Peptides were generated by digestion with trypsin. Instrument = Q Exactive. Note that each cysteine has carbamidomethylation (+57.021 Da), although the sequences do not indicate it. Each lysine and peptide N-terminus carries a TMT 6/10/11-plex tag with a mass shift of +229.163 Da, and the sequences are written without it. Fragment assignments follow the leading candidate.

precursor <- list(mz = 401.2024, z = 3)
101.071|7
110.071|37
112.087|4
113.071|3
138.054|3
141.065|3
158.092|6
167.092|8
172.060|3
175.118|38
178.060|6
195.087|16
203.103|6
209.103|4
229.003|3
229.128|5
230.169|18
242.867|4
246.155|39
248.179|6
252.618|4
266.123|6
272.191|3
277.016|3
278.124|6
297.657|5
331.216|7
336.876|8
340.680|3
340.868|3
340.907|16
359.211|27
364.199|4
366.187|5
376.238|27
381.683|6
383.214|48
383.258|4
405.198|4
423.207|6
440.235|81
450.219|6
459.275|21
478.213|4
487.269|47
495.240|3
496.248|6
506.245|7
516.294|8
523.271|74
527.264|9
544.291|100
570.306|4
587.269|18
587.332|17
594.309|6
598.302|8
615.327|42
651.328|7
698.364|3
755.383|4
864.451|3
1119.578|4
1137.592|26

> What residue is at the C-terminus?
Arginine, written R.

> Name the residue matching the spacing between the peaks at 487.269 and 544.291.
The distance between the peaks is 57.022, which fits the residue mass of glycine (G), 57.021.

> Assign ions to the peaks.
- 175.118: y1 +R
- 246.155: y2 +A
- 383.214: y3 +H
- 440.235: y4 +G
- 587.269: y5 +M[Oxidation]
- 359.211: b1 +E
- 487.269: b2 +Q
- 544.291: b3 +G
- 615.327: b4 +A
- 158.092: y1-NH3
- 229.128: y2-NH3
- 366.187: y3-NH3
- 423.207: y4-NH3
- 523.271: y5-CH4SO
- 594.309: y6-CH4SO
- 651.328: y7-CH4SO
- 527.264: b3-NH3
- 598.302: b4-NH3
- 698.364: b5-CH4SO
- 755.383: b6-CH4SO
- 331.216: a1
- 459.275: a2
- 516.294: a3
- 587.332: a4
- 167.092: GH-CO internal
- 195.087: GH internal
- 209.103: HA internal
- 266.123: GHA internal
- 101.071: Q immonium
- 110.071: H immonium
- 112.087: R-NH3 immonium
- 230.169: cleaved tag

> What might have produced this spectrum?
1. EQGAM[Oxidation]GHAR 0.99

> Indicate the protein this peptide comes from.
Uncharacterized protein (NEMVEDRAFT_v1g243644, A7S8V4), residues 101 to 109.

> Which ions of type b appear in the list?
b1, b2, b3 and b4.

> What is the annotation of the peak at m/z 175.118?
The peak at m/z 175.118 belongs to y1, i.e. the last residue (R), charge 1+.

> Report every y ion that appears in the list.
y1, y2, y3, y4 and y5.